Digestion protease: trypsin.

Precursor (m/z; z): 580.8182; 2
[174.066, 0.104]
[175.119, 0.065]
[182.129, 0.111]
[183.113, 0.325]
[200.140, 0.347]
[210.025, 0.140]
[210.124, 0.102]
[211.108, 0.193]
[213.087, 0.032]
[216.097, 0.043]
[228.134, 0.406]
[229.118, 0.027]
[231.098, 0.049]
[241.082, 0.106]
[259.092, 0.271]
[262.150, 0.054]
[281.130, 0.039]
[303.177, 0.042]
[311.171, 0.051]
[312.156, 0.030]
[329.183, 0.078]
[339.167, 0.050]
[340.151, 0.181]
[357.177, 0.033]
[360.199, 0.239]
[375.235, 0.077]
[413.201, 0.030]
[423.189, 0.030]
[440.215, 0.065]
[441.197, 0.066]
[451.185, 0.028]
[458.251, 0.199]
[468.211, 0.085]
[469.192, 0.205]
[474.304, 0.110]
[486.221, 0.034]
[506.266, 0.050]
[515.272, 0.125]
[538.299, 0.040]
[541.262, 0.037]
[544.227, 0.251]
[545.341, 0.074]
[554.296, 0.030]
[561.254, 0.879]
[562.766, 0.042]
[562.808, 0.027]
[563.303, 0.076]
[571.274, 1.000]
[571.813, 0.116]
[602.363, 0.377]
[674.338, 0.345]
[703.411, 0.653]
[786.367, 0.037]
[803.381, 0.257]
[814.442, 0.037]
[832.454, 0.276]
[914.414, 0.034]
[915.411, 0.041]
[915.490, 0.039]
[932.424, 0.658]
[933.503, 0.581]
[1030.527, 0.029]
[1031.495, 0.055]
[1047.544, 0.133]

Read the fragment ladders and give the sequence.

With a charge of 2+, the precursor at m/z 580.8182 amounts to 1159.622 Da as a neutral molecule.

y series from the C-terminal end, starting value H2O + H+ (19.018):
y2 262.150: +243.132 = a mass that would fit D + K, or R + S
y3 375.235: +113.085 = L/I
y4 474.304: +99.069 = V
y5 545.341: +71.037 = A
y6 602.363: +57.022 = G
y7 703.411: +101.048 = T
y8 832.454: +129.043 = E
y9 933.503: +101.049 = T
y10 1047.544: +114.041 = N
What is left from the last y ion to MH+: 113.09 = L/I

b series (read from the N-terminus; start 1.007, a proton):
b2 228.134: +227.127 = a mass that would fit A + R, or L/I + N, or Q + V
b3 329.183: +101.049 = T

From these steps alone: LNTETGAVL<243.132>. Leu and Ile weigh the same, so both are written L.

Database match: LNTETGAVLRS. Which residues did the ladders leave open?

The gap of 243.132 is RS, calculated 243.133.
Peptide mass: 1159.620 Da (calculated).

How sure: high
Marked peaks: 200.140 a2; 210.124 b2-H2O; 211.108 b2-NH3; 213.087 internal TE-H2O; 216.097 internal NT; 228.134 b2; 231.098 internal TE; 262.150 y2; 311.171 b3-H2O; 312.156 b3-NH3; 329.183 b3; 375.235 y3; 440.215 b4-H2O; 441.197 b4-NH3; 458.251 y9-H2O²⁺; 474.304 y4; 515.272 y10-H2O²⁺; 541.262 b5-H2O; 545.341 y5; 571.813 p-H2O²⁺; 602.363 y6; 703.411 y7; 814.442 y8-H2O; 832.454 y8; 915.490 y9-H2O; 933.503 y9; 1030.527 y10-NH3; 1047.544 y10